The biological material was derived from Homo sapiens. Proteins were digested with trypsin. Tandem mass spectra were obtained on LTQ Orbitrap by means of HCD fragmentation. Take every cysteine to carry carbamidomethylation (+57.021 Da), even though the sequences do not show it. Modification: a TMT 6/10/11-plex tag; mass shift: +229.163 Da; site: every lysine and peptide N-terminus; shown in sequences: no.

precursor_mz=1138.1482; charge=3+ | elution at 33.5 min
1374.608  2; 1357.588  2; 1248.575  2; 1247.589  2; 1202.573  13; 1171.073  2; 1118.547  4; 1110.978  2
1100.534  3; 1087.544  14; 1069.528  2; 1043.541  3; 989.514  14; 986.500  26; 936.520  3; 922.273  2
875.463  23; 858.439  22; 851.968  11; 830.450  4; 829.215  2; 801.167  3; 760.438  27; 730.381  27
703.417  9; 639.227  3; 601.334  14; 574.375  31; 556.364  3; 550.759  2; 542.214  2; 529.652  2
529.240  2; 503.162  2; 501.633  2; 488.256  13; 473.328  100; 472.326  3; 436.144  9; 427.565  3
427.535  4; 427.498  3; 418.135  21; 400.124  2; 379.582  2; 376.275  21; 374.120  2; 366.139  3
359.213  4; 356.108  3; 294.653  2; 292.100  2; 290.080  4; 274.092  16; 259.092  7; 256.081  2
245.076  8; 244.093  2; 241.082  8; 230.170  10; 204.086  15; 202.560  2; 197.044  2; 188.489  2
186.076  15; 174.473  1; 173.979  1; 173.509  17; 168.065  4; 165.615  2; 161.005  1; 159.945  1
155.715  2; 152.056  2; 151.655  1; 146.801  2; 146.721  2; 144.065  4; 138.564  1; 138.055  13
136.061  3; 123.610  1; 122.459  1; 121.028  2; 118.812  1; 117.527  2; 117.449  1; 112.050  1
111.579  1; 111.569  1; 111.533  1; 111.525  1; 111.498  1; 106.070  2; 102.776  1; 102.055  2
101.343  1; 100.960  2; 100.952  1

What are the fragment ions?
376.275: y1, 473.328: y2, 574.375: y3, 703.417: y4, 760.438: y5, 875.463: y6, 989.514: y7, 1118.547: y8, 1247.589: y9, 359.213: b1, 488.256: b2, 601.334: b3, 730.381: b4, 858.439: b5, 986.500: b6, 1087.544: b7, 1202.573: b8, 1374.608: b10, 556.364: y3-H2O, 1100.534: y8-H2O, 1069.528: b7-H2O, 1357.588: b10-NH3, 830.450: a5, 241.082: int. EE-H2O, 244.093: int. EN, 245.076: int. ED, 259.092: int. EE, 290.080: int. CE, 356.108: int. EED-H2O, 374.120: int. EED, 503.162: int. EEDE, 102.055: immonium E, 230.170: cleaved tag

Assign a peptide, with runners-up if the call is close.
EELEQQTDGDCEEDEEEENDGETPK - firm